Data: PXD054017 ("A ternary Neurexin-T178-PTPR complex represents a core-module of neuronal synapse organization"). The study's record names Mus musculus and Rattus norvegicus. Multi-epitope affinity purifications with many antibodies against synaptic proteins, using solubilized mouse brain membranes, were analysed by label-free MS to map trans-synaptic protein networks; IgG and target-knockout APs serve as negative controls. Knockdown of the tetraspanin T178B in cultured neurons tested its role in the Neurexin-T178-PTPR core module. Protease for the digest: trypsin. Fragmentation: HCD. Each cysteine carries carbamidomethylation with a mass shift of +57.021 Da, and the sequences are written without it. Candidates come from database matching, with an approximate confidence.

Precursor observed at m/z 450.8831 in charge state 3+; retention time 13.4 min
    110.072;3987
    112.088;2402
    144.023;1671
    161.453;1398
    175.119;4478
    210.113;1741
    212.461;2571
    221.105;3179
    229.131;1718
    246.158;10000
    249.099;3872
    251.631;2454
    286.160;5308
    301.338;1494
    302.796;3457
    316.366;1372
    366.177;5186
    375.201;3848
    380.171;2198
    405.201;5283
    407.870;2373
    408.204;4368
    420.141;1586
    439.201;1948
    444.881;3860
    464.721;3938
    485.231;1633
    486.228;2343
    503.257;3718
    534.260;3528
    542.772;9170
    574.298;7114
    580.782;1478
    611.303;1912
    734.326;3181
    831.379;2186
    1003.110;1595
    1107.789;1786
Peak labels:
y(1)	175.12
y(2)	246.16
y(3)	375.20
y(4)	503.26
y(5)	574.30
y(6)	734.33
y(7)	831.38
y(8) 2+	464.72
y(9) 2+	542.77
y(10) 2+	611.30
y(10) 3+	407.87
y(2)-NH3	229.13
y(4)-NH3	486.23
y(9)-NH3 2+	534.26
b(2)-H2O	249.10
b(3)-H2O	405.20
b(4)-H2O 2+	251.63
b(6)-H2O 2+	380.17
precursor-H2O 3+	444.88
Imm-H	110.07
Imm-R-NH3	112.09
First choice: EHRPPCAQEAR, firm
Mods: only the fixed ones
Calculated monoisotopic mass: 1349.6259 Da
Intensity explained: 67%
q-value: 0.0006
Precursor neutral mass: 1349.627 Da
Residues the ladder does not order: none